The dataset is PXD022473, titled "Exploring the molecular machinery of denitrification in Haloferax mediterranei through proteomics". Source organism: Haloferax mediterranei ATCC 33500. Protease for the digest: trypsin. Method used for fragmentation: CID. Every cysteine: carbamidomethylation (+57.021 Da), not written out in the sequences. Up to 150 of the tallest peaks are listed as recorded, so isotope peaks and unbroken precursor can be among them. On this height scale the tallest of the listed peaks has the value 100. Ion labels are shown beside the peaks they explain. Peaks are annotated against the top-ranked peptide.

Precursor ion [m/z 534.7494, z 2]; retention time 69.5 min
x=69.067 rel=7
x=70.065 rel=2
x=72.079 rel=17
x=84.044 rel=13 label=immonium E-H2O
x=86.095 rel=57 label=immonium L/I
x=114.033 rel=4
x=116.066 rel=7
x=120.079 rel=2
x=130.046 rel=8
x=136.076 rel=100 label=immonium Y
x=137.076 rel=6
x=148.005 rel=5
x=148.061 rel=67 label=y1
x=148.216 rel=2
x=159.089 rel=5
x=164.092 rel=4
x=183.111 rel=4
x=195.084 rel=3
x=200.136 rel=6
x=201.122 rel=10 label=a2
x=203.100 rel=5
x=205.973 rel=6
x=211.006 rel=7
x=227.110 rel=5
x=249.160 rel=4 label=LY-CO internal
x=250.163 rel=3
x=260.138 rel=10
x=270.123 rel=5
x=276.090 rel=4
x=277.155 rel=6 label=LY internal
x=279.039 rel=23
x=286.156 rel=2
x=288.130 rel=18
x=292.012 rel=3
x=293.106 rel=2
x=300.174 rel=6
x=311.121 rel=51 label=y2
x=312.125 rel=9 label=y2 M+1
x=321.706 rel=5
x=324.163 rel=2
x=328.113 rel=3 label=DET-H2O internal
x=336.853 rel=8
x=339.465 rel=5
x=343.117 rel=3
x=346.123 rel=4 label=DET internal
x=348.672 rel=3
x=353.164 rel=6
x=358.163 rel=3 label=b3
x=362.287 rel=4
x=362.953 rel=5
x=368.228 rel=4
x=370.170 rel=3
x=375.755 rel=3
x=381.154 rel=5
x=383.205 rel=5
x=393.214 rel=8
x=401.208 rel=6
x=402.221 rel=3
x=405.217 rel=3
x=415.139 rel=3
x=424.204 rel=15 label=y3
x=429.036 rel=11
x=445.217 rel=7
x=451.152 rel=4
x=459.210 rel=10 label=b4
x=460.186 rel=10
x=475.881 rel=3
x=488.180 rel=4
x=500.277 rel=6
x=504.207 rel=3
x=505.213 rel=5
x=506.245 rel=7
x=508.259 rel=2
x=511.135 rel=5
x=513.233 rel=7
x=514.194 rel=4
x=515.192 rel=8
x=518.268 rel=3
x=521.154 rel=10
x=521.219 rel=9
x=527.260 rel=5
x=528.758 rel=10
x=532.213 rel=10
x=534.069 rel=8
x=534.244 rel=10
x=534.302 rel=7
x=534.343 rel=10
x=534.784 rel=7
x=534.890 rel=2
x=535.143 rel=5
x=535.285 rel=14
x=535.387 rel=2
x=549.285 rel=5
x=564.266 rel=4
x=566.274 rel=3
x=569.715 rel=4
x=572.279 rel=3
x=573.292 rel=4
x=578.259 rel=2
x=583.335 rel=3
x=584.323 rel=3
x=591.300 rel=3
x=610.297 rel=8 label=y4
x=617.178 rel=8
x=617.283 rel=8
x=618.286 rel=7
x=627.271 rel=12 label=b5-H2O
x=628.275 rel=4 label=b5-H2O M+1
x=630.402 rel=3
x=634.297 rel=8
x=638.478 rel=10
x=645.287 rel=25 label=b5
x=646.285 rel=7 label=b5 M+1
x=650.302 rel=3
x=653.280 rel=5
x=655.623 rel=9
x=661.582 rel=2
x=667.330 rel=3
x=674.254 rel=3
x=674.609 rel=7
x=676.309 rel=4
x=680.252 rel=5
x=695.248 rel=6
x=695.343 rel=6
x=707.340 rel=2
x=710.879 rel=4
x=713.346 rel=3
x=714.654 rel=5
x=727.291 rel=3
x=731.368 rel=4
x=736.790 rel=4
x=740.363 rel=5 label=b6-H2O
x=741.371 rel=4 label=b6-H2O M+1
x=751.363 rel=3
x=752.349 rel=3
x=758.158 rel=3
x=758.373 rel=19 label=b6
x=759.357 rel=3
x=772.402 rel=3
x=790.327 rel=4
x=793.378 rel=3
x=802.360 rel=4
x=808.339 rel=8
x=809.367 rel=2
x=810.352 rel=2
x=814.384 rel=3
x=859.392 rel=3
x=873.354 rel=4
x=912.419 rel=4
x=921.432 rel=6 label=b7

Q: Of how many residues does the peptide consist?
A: Residues: 8.

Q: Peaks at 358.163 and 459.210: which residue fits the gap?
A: A difference of 101.047 is observed; it matches threonine (T), residue mass 101.048.

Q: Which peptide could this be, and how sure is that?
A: IDETWLYE (prob. 90%)

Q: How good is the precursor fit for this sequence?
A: Theoretical m/z = 534.7478, thus error = +2.9 ppm.